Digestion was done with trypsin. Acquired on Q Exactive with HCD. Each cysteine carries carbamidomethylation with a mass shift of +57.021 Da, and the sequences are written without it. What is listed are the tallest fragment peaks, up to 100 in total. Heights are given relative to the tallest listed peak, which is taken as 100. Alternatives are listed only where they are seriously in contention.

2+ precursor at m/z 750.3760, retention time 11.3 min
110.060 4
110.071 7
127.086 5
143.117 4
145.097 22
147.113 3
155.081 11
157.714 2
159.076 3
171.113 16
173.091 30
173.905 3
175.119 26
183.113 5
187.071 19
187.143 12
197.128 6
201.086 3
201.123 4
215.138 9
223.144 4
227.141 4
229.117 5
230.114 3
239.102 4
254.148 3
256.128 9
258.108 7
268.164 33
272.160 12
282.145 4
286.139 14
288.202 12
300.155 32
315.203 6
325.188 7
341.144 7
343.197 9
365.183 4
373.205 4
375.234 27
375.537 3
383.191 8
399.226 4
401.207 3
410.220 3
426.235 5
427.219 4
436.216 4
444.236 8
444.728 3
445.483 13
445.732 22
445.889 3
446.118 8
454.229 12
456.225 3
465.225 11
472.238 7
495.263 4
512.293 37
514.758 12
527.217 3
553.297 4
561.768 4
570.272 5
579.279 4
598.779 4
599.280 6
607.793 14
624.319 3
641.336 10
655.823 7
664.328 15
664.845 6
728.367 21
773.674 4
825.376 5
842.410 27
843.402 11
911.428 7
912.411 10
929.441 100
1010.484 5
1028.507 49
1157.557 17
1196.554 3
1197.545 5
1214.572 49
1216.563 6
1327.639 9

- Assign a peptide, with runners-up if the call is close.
  ATLGEVSNSEHSLR 99%

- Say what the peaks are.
  929.441	y8
1028.507	y9
1214.572	y11
512.293	y4
268.164	b3-18
300.155	internal LGE
173.091	b2
842.410	y7
375.234	y3
175.119	y1
145.097	a2
728.367	y6
187.071	internal GE
1157.557	y10
171.113	internal LG
664.328	y12(2+)
286.139	internal GEV
607.793	y11(2+)
514.758	y9(2+)
187.143	internal TL-28
272.160	internal TLG
454.229	b5-18
288.202	y2
155.081	b2-18
465.225	y8(2+)
641.336	y5
912.411	y8-17
343.197	b4
215.138	internal TL
472.238	b5
655.823	y12-17(2+)
110.071	imm(H)
325.188	b4-18
911.428	y8-18
599.280	y11-17(2+)
315.203	a4
197.128	internal TL-18
1197.545	y11-17
229.117	internal EV
825.376	y7-17
570.272	y10-18(2+)
183.113	internal SL-18
495.263	y4-17
399.226	internal LGEV
553.297	b6-18
201.123	internal SL
579.279	y10(2+)
282.145	internal LGE-18
598.779	y11-18(2+)
143.117	internal LG-28
1196.554	y11-18
254.148	internal TLG-18
159.076	internal GE-28

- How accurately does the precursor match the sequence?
  Compared with the calculated m/z (750.3761), the error amounts to -0.1 ppm.

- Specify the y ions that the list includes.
  y1, y2, y3, y4, y5, y6, y7, y8, y9, y10, y11 and y12.

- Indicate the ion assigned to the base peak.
  The ion observed at m/z 929.441 is y8. It represents the last 8 residues (SNSEHSLR), charge 1+.

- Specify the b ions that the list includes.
  b2, b4 and b5.